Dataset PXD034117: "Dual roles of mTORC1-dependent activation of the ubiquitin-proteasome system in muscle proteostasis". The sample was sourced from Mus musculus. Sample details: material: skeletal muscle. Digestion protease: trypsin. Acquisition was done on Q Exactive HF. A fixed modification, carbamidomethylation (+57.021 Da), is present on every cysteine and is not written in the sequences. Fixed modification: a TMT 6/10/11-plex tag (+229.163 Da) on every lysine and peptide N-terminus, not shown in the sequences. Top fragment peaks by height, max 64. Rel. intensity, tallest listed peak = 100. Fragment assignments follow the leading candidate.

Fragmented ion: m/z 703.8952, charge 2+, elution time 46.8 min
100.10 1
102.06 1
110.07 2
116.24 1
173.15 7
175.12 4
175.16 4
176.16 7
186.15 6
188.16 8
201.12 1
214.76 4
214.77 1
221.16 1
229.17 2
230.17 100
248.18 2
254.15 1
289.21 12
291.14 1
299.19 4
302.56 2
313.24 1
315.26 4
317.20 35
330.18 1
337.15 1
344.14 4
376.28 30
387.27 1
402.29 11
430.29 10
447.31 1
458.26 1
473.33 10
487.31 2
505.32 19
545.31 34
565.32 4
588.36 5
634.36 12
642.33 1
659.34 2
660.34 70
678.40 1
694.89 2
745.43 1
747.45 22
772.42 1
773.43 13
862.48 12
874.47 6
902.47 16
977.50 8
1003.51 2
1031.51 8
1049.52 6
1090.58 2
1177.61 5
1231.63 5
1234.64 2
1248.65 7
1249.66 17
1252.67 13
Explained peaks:
* 376.28 = y1
* 505.32 = y2
* 634.36 = y3
* 747.45 = y4
* 862.48 = y5
* 977.50 = y6
* 1090.58 = y7
* 317.20 = b1
* 430.29 = b2
* 545.31 = b3
* 660.34 = b4
* 773.43 = b5
* 902.47 = b6
* 1031.51 = b7
* 487.31 = y2-H2O
* 642.33 = b4-H2O
* 289.21 = a1
* 402.29 = a2
* 745.43 = a5
* 874.47 = a6
* 1003.51 = a7
* 694.89 = p-H2O++
* 344.14 = internal-IDD
* 102.06 = imm E
* 230.17 = intact tag
Likeliest peptide: SIDDLEEK (near certain, 99%)
Molecular formula: C55[13C]8H105N11[15N]2O22
Precursor error: +3.7 ppm
Intensity explained: 74%
Cleavages seen: 7 of 7
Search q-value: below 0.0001
Order not fixed by the main ion series: none